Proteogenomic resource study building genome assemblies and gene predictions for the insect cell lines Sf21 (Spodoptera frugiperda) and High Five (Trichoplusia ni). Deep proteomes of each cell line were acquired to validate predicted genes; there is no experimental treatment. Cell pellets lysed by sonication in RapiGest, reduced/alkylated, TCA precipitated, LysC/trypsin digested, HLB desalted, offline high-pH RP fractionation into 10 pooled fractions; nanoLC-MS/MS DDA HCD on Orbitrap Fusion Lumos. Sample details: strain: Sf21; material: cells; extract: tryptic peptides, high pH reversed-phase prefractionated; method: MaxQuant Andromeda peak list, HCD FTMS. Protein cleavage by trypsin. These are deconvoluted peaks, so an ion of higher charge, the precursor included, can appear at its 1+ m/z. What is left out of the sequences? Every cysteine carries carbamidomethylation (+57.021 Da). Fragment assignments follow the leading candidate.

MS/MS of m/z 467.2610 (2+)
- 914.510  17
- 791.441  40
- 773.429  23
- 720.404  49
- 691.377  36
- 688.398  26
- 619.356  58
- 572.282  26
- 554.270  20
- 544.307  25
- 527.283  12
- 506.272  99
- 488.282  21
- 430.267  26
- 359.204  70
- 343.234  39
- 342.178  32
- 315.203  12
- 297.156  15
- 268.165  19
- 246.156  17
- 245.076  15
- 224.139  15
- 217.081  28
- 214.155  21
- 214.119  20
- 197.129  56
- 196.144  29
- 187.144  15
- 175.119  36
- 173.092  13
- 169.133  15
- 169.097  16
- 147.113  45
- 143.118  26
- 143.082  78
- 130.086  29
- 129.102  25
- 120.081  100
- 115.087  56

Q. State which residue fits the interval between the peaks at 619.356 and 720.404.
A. Here the gap is 101.048, a match for threonine (T) with its residue mass of 101.048.

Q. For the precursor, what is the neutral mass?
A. In daltons, 932.507, from (m/z − 1.00728) × 2.

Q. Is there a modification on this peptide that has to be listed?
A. Modifications to report: none.

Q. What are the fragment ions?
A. a2 = 115.087, imm. F = 120.081, b2 = 143.082, internal AT = 173.092, y1 = 175.119, b3 = 214.119, b4-H2O = 297.156, y3-NH3 = 342.178, y3 = 359.204, y4 = 506.272, y5 = 619.356, y6 = 720.404, y7-H2O = 773.429, y7 = 791.441

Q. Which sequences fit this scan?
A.
#1 AAATLFPSR (prob. 0.99)

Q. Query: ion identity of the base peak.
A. The peak at m/z 120.081 is imm. F: the immonium ion of phenylalanine.

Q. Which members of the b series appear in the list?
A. b2 and b3.

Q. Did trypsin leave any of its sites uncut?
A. None were missed.